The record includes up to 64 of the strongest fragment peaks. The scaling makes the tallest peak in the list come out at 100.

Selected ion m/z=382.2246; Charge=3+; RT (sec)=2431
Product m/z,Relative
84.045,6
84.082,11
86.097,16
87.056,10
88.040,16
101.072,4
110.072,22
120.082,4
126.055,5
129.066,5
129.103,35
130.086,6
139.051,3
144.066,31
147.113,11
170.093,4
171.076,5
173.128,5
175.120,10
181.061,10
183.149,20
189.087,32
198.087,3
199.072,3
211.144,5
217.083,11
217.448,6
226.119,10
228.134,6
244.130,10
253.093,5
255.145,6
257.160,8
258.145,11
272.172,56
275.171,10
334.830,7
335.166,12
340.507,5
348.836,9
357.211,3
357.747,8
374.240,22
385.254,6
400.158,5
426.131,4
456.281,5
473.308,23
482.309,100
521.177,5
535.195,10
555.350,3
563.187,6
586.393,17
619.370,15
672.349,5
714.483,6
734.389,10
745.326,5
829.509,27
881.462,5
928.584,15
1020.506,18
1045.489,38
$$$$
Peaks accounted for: immonium Q-NH3 (84.05), immonium K-NH3 (84.08), immonium L/I (86.10), a(1) (88.04), immonium Q (101.07), y(1)-H2O (129.10), y(1)-NH3 (130.09), y(1) (147.11), a(2) (189.09), b(2)-H2O (199.07), b(2) (217.08), y(2)-H2O (257.16), y(2)-NH3 (258.15), y(2) (275.17), y(3)-NH3 (357.21), y(6)(2+) (357.75), y(3) (374.24), y(4)-NH3 (456.28), y(4) (473.31), y(5) (586.39), b(6) (672.35), y(6) (714.48), y(7) (829.51), y(8) (928.58)
Leading candidate: DTVDKIVVQK (almost certain)
Elemental formula: C50H89N13O17 | Error: +1.8 ppm | Intensity explained: 38% | Bond coverage: 8 of 9 | From protein: Heterogeneous nuclear ribonucleoprotein A3 (HNRNPA3, P51991) | Residues: 178-187 | Protein's organism: Homo sapiens | Order taken from the database: D1-T2
Likely also present: NM[+15.9949]FDHPIPR, charge 3, m/z 381.52; its peaks: y(1) (175.12), y(2) (272.17), y(3) (385.25), y(4) (482.31), y(5) (619.37), y(6) (734.39), y(7) (881.46)

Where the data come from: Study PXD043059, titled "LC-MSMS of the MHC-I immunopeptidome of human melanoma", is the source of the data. Taxon: Homo sapiens. Recorded for this sample: extract: MHC class I immunoprecipitated peptides. Note that the peptides were measured with no protease digestion. Spectrometer: orbitrap.